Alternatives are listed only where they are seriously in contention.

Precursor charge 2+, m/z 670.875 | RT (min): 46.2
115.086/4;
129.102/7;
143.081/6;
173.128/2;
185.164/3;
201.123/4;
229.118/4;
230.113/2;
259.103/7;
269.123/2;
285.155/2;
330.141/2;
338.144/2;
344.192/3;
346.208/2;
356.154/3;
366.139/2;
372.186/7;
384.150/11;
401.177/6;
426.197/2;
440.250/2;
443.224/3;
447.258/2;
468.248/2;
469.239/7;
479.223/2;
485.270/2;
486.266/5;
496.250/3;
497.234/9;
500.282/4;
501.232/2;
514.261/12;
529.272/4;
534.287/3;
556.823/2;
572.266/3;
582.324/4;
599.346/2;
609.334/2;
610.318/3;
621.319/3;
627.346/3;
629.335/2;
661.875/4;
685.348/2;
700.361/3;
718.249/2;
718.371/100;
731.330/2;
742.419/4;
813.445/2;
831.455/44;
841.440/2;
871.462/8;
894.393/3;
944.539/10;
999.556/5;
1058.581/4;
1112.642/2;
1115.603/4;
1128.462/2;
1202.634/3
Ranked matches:
1. EVIKEIQTAGPR	90%
Mods: none | Elemental formula: C58H101N17O19 | Bond coverage: 5 of 11 | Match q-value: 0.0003 | Protein: OmpA family protein (DWX27_06550, A0A3E4I2T6) | Organism: Bacteroides intestinalis | Measured neutral mass: 1339.735 Da | Residues whose order the peaks leave open: E1-V2, Q7-R12
Annotated peaks:
115.086/4 ?;
129.102/7 ?;
143.081/6 ?;
173.128/2 ?;
185.164/3 ?;
201.123/4 a2;
229.118/4 b2;
230.113/2 ?;
259.103/7 ?;
269.123/2 ?;
285.155/2 ?;
330.141/2 ?;
338.144/2 ?;
344.192/3 ?;
346.208/2 ?;
356.154/3 ?;
366.139/2 ?;
372.186/7 ?;
384.150/11 ?;
401.177/6 ?;
426.197/2 ?;
440.250/2 ?;
443.224/3 ?;
447.258/2 ?;
468.248/2 ?;
469.239/7 ?;
479.223/2 ?;
485.270/2 ?;
486.266/5 ?;
496.250/3 ?;
497.234/9 ?;
500.282/4 y9++;
501.232/2 ?;
514.261/12 ?;
529.272/4 ?;
534.287/3 ?;
556.823/2 y10++;
572.266/3 ?;
582.324/4 ?;
599.346/2 ?;
609.334/2 ?;
610.318/3 ?;
621.319/3 ?;
627.346/3 ?;
629.335/2 y6;
661.875/4 p-H2O++;
685.348/2 ?;
700.361/3 ?;
718.249/2 ?;
718.371/100 ?;
731.330/2 ?;
742.419/4 y7;
813.445/2 ?;
831.455/44 ?;
841.440/2 ?;
871.462/8 y8;
894.393/3 ?;
944.539/10 ?;
999.556/5 y9;
1058.581/4 ?;
1112.642/2 y10;
1115.603/4 ?;
1128.462/2 ?;
1202.634/3 ?
Likely also present: VLSM(ox)YSDPEQR [z=2] - y4 (529.272); y6 (731.330); y7 (894.393); y9 (1128.462)

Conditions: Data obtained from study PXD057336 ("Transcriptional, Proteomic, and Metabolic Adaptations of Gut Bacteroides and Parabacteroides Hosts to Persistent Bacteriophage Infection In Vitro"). For digestion, trypsin was used. Peptides were fragmented with HCD and the spectra were recorded on Orbitrap Exploris 480.